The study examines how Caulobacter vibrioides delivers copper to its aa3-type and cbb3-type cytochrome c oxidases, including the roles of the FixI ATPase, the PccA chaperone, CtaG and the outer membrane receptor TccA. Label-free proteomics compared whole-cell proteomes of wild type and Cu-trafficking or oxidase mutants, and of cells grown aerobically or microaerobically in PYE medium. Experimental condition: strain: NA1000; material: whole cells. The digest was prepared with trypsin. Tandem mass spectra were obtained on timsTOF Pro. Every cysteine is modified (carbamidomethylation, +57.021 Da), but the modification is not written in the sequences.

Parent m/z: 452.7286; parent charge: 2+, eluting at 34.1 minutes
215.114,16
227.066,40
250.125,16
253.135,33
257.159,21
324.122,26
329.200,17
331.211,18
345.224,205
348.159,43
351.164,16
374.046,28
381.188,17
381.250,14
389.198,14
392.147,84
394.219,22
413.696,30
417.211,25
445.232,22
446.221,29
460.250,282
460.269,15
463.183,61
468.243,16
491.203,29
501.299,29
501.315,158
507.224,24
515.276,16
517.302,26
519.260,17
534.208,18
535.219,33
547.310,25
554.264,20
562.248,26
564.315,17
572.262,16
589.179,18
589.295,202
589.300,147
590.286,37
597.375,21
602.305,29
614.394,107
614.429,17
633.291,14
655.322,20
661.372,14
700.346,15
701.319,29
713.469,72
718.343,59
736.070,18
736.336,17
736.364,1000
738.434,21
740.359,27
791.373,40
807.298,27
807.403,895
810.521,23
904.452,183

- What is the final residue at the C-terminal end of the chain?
  The residue is arginine (R).

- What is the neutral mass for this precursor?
  Subtract 1.00728 from the m/z and multiply the result by 2: 903.443 Da.

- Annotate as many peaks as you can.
  y2-NH3+ (257.159), y3+ (345.224), AFE internal (348.159), FED internal (392.147), y4+ (460.250), AFED internal (463.183), y5-NH3+ (572.262), y5+ (589.295), y6-H2O+ (718.343), y6+ (736.364), y7+ (807.403), parent+ (904.452)

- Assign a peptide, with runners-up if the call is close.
  PAFEDAVR
Certainty: confident, 99%

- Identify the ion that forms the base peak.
  Ion y6+ is the peak at m/z 736.364: the last 6 residues (FEDAVR), charge 1+.